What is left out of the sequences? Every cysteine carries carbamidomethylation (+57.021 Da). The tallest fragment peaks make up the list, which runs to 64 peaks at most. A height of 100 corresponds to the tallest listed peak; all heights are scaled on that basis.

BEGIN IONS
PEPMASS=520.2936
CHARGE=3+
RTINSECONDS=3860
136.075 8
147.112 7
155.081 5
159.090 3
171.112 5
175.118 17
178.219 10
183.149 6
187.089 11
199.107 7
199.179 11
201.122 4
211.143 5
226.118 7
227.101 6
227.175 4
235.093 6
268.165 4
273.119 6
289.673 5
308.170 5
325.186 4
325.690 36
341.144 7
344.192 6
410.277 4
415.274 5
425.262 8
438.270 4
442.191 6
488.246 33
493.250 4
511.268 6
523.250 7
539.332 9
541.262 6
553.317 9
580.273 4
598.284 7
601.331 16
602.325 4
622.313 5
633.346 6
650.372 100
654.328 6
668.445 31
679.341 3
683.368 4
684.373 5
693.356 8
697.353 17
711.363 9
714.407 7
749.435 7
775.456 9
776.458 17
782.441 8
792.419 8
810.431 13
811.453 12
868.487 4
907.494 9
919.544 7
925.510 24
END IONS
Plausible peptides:
1) VPDGATVGLVPQLHR 99%
Modified residues: none | Calculated monoisotopic mass: 1557.8627 Da | Protein match: Plexin-B3 (PLXNB3, Q9ULL4) | Residues: 1612-1626 | Taxon: Homo sapiens
Interpreted peaks: 175.118 [y1], 425.262 [y3], 553.317 [y4], 650.372 [y5], 325.690 [y5 2+], 749.435 [y6], 919.544 [y8], 541.262 [b6], 697.353 [b8], 810.431 [b9], 633.346 [y5-NH3], 523.250 [b6-H2O], 622.313 [b7-H2O], 679.341 [b8-H2O], 792.419 [b9-H2O], 684.373 [b14-NH3 2+], 782.441 [a9], 325.186 [internal-VPQ], 341.144 [internal-PDGA], 438.270 [internal-LVPQ], 442.191 [internal-PDGAT]

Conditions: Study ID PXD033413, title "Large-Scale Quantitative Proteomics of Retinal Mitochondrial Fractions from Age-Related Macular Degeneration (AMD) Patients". Sample from Homo sapiens. Sample conditions: material: retinal pigment epithelium, organelle-enriched fraction; clinical group: early AMD (Minnesota Grading System stage 2). Digest: trypsin. The mass spectrometer used for acquisition was Orbitrap Fusion Lumos.